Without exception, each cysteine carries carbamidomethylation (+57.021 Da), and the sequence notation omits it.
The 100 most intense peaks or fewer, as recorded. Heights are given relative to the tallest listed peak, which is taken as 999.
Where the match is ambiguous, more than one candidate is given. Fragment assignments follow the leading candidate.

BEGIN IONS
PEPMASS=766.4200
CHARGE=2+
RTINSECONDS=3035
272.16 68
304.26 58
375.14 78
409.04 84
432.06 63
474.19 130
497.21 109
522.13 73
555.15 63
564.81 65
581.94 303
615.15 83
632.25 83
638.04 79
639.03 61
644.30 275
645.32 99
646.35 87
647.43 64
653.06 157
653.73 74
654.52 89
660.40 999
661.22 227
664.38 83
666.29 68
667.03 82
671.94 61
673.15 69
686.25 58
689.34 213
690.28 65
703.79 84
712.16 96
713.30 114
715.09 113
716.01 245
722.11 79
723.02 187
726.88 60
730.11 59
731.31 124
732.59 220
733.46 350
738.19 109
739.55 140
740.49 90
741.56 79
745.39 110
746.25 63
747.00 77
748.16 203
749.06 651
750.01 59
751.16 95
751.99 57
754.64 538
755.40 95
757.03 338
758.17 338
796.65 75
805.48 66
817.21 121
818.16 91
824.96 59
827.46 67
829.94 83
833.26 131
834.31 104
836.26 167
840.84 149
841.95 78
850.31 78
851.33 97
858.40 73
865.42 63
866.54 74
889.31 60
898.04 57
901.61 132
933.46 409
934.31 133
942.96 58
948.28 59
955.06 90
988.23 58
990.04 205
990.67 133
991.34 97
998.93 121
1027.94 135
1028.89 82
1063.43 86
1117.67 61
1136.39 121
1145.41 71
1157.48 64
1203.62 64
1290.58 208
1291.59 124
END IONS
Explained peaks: 375.14 y3, 474.19 y4, 644.30 y6, 858.40 y8, 1203.62 y12, 1290.58 y13, 1157.48 b12, 645.32 y6 isotope, 1291.59 y13 isotope
Shortlist: {"LQSSGSNTIGLVLDK": "90%"}
Mods: none
Monoisotopic mass: 1530.8253 Da
Precursor mass error: +0.1 ppm
Observed mass: 1530.825 Da
Residues the ladder does not order: L1-Q2, S4-N7, T8-I9, G10-L11, L13-K15

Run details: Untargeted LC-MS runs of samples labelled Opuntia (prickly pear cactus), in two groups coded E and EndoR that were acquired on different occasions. The protein sample was treated with trypsin for digestion. Fragmentation method: CID. Fragment m/z values are accurate only to about 0.5.